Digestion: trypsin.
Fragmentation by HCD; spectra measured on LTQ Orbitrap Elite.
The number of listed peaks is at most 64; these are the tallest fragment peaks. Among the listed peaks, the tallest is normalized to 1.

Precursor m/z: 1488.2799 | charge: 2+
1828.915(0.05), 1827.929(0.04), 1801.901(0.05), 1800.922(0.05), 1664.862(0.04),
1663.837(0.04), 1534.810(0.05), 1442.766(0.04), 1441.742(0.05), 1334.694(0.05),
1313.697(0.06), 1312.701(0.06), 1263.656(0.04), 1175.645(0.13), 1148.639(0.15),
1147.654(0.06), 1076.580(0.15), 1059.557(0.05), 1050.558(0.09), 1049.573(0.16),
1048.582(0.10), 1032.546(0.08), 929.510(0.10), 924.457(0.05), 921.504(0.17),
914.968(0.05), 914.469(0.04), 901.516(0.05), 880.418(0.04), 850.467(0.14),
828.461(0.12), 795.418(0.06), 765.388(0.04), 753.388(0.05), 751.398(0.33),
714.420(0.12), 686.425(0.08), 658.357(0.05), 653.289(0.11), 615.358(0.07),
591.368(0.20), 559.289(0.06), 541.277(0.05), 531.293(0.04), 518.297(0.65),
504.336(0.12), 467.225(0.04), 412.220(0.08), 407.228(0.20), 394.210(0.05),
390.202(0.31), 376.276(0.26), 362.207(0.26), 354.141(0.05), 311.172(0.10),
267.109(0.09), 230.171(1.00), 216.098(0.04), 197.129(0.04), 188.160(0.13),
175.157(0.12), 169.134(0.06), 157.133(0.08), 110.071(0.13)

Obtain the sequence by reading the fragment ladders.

The precursor at m/z 1488.2799, charge 2+, has a neutral mass of 2974.545 Da.

y ions in order from the C-terminus, measured from water plus a proton (19.018):
y1 376.276: +357.258 = K(+229.16)
y2 504.336: +128.060 = Q
y3 591.368: +87.032 = S
y4 751.398: +160.030 = C(+57.02)
y5 850.467: +99.069 = V
y6 921.504: +71.037 = A
y7 1049.573: +128.069 = Q
y8 1148.639: +99.066 = V
y9 1263.656: +115.017 = D
y10 1334.694: +71.038 = A
y12 1534.810: +200.116 = a gap that may be L/I + S, or T + V (this step gives no order)
y14 1800.922: +266.112 = a gap that may be E + H (this step gives no order)
Beyond the last y ion, up to the whole peptide (MH+): 1174.63 = an unread stretch

The b series goes from the N-terminus, and its starting value is a proton (1.007):
b2 518.297: +517.290 = a gap that may be C(+57.02) + K(+229.16) (this step gives no order)
b4 714.420: +196.123 = a gap that may be P + V (this step gives no order)
b5 828.461: +114.041 = N
b6 929.510: +101.049 = T
b7 1076.580: +147.070 = F
b8 1175.645: +99.065 = V
b9 1312.701: +137.056 = H
b10 1441.742: +129.041 = E
b? 1827.929: +386.187 = an unread stretch

Sequence with mass gaps: <gap 517.290><gap 196.123>NTFVHE<gap 200.116>ADVQAVC[Carbamidomethyl]SQK[TMT6plex].

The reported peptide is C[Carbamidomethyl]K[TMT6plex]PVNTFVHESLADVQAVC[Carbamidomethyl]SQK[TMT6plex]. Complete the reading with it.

C[Carbamidomethyl]K[TMT6plex] weighs 517.289, for the gap of 517.290.
PV weighs 196.121, for the gap of 196.123.
SL weighs 200.116, for the gap of 200.116.
Its calculated mass is 2974.541 Da, and the precursor gives 2974.545.

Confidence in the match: 0.99
Peak annotations: 230.171 -> whole tag; 518.297 -> b2; 751.398 -> y4; 376.276 -> y1; 591.368 -> y3; 921.504 -> y6; 1049.573 -> y7; 1148.639 -> y8; 1076.580 -> b7; 850.467 -> y5; 110.071 -> imm. H; 1175.645 -> b8; 828.461 -> b5; 714.420 -> b4; 504.336 -> y2; 311.172 -> int PVN; 929.510 -> b6; 1048.582 -> a7; 267.109 -> int HE; 412.220 -> int PVNT; 686.425 -> a4; 1032.546 -> y7-NH3; 559.289 -> int PVNTF; 169.134 -> int PV-CO; 1313.697 -> b9 13C; 1147.654 -> a8; 1312.701 -> b9; 1534.810 -> y12; 901.516 -> a6; 1059.557 -> b7-NH3; 658.357 -> int PVNTFV; 1334.694 -> y10; 1800.922 -> y14; 354.141 -> int HES; 1441.742 -> b10; 914.968 -> b14++ 13C; 1263.656 -> y9; 197.129 -> int PV; 914.469 -> b14++; 467.225 -> int HESL; 1827.929 -> b14; 216.098 -> int NT